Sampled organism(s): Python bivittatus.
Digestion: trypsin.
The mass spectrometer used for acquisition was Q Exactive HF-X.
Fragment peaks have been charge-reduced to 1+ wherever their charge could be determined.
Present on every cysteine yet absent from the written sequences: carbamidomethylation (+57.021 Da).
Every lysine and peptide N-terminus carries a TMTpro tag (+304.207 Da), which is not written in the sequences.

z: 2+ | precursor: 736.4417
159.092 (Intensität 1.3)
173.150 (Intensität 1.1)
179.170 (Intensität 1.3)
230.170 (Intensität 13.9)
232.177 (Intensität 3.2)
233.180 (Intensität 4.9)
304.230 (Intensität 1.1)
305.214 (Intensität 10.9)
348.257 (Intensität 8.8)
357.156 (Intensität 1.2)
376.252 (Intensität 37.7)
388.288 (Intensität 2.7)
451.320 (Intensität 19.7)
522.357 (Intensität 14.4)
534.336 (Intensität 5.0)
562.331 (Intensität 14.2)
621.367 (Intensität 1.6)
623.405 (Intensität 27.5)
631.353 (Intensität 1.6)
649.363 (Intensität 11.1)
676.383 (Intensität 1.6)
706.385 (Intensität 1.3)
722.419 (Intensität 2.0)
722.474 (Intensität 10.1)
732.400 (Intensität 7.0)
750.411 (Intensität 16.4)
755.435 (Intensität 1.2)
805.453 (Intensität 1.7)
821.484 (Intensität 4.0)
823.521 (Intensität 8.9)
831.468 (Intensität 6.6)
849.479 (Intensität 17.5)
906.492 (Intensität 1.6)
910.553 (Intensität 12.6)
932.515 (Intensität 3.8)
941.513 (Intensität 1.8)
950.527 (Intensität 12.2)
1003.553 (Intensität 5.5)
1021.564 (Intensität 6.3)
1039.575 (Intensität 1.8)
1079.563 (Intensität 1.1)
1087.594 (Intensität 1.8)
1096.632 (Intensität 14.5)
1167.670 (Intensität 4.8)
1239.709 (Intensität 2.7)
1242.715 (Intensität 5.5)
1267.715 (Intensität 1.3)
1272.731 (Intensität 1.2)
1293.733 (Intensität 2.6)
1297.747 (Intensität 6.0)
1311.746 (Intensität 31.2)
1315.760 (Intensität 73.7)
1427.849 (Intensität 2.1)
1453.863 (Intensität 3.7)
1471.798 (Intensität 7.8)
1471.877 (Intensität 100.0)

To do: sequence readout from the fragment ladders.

At charge 2+, a precursor m/z of 736.4417 gives a neutral mass of 1470.869 Da.

Series: y; read from: C-terminus; start: water plus a proton (19.018):
y1 451.320: +432.302 = K(+304.21)
y2 522.357: +71.037 = A
y3 623.405: +101.048 = T
y4 722.474: +99.069 = V
y5 823.521: +101.047 = T
y6 910.553: +87.032 = S
y7 1096.632: +186.079 = W
Subtract the last y ion from the whole peptide (MH+): 375.24 = A with the terminal +304.21

The b ladder begins at 1.007 (a proton) and is read from the N-terminus:
b1 376.252: +375.245 = A with the terminal +304.21
b2 562.331: +186.079 = W
b3 649.363: +87.032 = S
b4 750.411: +101.048 = T
b5 849.479: +99.068 = V
b6 950.527: +101.048 = T
b7 1021.564: +71.037 = A
MH+ - H2O - last b ion: 432.30 = K(+304.21)

We match the spectrum to AWSTVTAK, calculated mass 1470.869 Da.

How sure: confident, 99%
Fragment ions: 451.320 [y1]; 522.357 [y2]; 623.405 [y3]; 722.474 [y4]; 823.521 [y5]; 910.553 [y6]; 1096.632 [y7]; 376.252 [b1]; 562.331 [b2]; 649.363 [b3]; 750.411 [b4]; 849.479 [b5]; 950.527 [b6]; 1021.564 [b7]; 631.353 [b3-18]; 732.400 [b4-18]; 831.468 [b5-18]; 932.515 [b6-18]; 1003.553 [b7-18]; 348.257 [a1]; 534.336 [a2]; 621.367 [a3]; 722.419 [a4]; 821.484 [a5]; 1471.877 [precursor]; 159.092 [immonium W]; 305.214 [whole tag]